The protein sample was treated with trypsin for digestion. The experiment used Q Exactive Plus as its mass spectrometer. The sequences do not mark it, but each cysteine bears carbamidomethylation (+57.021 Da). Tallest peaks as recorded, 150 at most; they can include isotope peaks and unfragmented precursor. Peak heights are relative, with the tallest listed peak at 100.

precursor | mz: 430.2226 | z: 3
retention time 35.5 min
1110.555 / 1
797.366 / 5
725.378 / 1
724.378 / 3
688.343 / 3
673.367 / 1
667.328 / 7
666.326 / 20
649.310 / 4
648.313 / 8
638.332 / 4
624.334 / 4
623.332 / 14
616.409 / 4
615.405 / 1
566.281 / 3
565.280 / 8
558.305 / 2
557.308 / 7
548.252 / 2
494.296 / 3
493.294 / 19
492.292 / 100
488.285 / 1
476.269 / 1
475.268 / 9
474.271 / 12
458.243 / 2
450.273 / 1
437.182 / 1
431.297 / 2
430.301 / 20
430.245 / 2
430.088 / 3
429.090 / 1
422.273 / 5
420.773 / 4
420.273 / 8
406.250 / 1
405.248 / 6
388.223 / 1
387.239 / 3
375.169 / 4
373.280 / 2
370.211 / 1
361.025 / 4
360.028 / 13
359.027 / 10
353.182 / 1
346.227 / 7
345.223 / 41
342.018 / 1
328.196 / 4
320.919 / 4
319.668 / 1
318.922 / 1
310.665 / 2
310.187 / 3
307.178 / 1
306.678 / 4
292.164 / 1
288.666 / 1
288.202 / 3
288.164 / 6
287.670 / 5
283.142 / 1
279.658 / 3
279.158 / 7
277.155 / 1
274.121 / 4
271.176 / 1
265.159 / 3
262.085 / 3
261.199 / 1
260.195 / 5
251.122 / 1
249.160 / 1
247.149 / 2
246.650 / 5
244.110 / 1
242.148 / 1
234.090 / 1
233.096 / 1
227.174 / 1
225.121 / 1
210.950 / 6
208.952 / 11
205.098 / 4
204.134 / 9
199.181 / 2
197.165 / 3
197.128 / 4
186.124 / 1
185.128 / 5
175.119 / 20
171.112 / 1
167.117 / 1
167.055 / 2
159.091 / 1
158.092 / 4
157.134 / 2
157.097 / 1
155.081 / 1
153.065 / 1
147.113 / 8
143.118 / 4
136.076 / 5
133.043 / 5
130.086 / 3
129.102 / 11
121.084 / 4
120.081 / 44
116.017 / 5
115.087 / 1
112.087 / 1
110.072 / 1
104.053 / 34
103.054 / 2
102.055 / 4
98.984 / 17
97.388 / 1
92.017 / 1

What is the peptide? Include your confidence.
1. KYLCTMFGLR (prob. 99%)

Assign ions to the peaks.
y1 at 175.119; y2 at 288.202; y3 at 345.223; y4 at 492.292; y4^2 at 246.650; y5 at 623.332; y6 at 724.378; b2 at 292.164; b3 at 405.248; b4 at 565.280; b4^2 at 283.142; b5 at 666.326; b6 at 797.366; y1-NH3 at 158.092; y2-NH3 at 271.176; y3-NH3 at 328.196; y4-NH3 at 475.268; b3-H2O at 387.239; b3-NH3 at 388.223; b4-NH3 at 548.252; b5-H2O at 648.313; a5 at 638.332; GL-CO internal at 143.118; GL internal at 171.112; FG internal at 205.098; TM internal at 233.096; CT-CO internal at 234.090; YL-CO internal at 249.160; CT internal at 262.085; LC internal at 274.121; YL internal at 277.155; LCT internal at 375.169; YLC internal at 437.182; immonium M at 104.053; immonium R-NH3 at 112.087; immonium F at 120.081; immonium C(cam) at 133.043; immonium Y at 136.076; immonium F M+1 at 121.084; y4^2 M+1 at 247.149; y3 M+1 at 346.227; b3 M+1 at 406.250; y4-NH3 M+1 at 476.269; y4 M+1 at 493.294; y4 M+2 at 494.296; b4 M+1 at 566.281; y5 M+1 at 624.334; b5 M+1 at 667.328; y6 M+1 at 725.378